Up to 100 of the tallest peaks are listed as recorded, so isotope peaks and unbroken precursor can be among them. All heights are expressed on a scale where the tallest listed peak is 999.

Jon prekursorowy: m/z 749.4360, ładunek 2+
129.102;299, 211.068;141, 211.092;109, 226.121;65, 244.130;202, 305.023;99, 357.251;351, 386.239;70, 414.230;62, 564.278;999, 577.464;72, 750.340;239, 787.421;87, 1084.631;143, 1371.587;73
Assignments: y3 +PLK at 357.251; y8 at 787.421; y11 +AII at 1084.631; b2 +KD at 244.130; b4 +AV at 414.230; y1-H2O at 129.102; b2-H2O at 226.121; a4 at 386.239
Candidate peptides:
1. KDAVAIIGANSTPLK (prob. 0.90)
Calculated mass: 1496.8562 Da; Explained intensity: 42%; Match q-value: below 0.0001; Protein's organism: Bacillus subtilis

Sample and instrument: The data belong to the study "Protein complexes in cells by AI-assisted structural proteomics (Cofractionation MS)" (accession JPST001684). Organism(s): Bacillus subtilis subsp. subtilis str. 168. Sample details: strain: 168. Proteins were digested with trypsin. What were the spectra measured on? Q Exactive.